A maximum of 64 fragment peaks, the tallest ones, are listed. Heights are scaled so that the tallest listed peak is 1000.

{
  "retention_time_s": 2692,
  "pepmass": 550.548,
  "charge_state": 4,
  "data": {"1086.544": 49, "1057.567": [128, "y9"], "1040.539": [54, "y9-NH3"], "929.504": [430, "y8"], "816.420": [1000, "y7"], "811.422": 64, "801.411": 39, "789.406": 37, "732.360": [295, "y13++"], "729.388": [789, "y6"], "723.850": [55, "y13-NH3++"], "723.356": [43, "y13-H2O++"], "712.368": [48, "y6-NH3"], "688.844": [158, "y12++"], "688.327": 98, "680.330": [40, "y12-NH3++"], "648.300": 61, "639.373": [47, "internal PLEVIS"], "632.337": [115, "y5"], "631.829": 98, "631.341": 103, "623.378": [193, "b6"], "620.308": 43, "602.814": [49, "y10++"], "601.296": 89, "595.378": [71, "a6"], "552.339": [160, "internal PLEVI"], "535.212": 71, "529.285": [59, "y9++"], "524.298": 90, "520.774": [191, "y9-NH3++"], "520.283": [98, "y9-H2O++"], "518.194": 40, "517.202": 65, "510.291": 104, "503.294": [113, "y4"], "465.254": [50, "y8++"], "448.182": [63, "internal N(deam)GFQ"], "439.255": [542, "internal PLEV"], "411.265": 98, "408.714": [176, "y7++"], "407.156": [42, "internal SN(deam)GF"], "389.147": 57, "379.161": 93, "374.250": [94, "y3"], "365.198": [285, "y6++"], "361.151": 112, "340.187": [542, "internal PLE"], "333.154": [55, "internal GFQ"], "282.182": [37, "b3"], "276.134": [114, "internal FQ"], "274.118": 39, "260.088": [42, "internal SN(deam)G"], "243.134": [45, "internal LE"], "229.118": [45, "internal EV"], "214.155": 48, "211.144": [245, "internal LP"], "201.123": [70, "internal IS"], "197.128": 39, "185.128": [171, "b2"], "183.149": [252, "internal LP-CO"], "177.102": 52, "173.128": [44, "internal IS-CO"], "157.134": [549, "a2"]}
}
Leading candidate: ALPLEVISN(deam)GFQISPEEARK
Chance of being right: 0.95
Modified residues: deamidation on N9 | Calculated mass: 2198.1583 Da | Explained intensity: 83% | Bond coverage: 13 of 19 | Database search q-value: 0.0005

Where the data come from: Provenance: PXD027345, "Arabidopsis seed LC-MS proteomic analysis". Sample source (organism): Arabidopsis thaliana. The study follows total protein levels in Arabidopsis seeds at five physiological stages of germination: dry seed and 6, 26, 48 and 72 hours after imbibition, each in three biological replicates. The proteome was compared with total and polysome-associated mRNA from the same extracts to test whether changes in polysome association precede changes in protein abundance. Digestion enzyme: trypsin. Spectra were acquired by HCD fragmentation; the instrument was Q Exactive HF.